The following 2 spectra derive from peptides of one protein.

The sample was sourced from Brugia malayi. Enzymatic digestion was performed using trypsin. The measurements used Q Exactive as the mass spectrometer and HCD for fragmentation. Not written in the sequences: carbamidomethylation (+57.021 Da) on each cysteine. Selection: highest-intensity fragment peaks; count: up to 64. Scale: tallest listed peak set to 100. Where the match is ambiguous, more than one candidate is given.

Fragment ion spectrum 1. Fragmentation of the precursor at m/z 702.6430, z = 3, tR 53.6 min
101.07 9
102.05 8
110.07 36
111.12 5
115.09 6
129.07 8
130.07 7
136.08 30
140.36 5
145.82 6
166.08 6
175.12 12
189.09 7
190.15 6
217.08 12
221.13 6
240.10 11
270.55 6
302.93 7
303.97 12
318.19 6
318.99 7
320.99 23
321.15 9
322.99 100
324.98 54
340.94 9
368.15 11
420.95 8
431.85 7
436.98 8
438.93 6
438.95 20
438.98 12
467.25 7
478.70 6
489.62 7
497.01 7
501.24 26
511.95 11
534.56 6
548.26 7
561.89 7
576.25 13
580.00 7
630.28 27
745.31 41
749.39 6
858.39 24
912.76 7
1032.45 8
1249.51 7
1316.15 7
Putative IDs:
- [Gln->pyro-Glu]-QQQAHPQSSGSELDEYYR: very high, 99%
Fragment ions: 101.07 -> immonium Q, 102.05 -> immonium E, 110.07 -> immonium H, 136.08 -> immonium Y, 175.12 -> y1, 240.10 -> b2, 321.15 -> y2-NH3, 368.15 -> b3, 501.24 -> y3, 548.26 -> a5, 576.25 -> b5, 630.28 -> y4, 745.31 -> y5, 858.39 -> y6

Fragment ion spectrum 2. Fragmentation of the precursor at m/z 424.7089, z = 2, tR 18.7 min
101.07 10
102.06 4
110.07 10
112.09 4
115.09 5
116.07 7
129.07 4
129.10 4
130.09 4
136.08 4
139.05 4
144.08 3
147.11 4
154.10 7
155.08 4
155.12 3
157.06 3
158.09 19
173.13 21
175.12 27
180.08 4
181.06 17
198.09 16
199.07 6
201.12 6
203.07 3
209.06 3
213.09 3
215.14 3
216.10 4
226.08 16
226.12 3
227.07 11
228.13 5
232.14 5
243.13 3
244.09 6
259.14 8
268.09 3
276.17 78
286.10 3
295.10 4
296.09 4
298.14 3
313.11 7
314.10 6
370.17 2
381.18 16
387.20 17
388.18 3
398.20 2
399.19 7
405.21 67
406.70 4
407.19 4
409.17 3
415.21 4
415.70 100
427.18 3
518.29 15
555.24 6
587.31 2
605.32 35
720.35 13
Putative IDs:
- QDSLETR: very high, 99%
Fragment ions: 101.07 -> a1, 102.06 -> immonium E, 112.09 -> immonium R-NH3, 158.09 -> y1-NH3, 173.13 -> internal SL-CO, 175.12 -> y1, 201.12 -> internal SL, 203.07 -> internal DS, 215.14 -> internal LE-CO, 216.10 -> a2, 226.08 -> b2-H2O, 227.07 -> b2-NH3, 243.13 -> internal LE, 244.09 -> b2, 259.14 -> y2-NH3, 276.17 -> y2, 313.11 -> b3-H2O, 314.10 -> b3-NH3, 387.20 -> y3-H2O, 388.18 -> y3-NH3, 405.21 -> y3, 415.70 -> parent-H2O++, 427.18 -> b4-NH3, 518.29 -> y4, 555.24 -> b5-H2O, 587.31 -> y5-H2O, 605.32 -> y5, 720.35 -> y6

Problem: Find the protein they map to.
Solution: Thrombospondin type 1 domain containing protein (Bm7870, A0A4E9EZP8).

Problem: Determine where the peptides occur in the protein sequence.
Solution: QQQAHPQSSGSELDEYYR (666-683), QDSLETR (1021-1027).

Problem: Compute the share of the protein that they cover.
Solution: They account for 25 of the protein's 1112 residues (2%).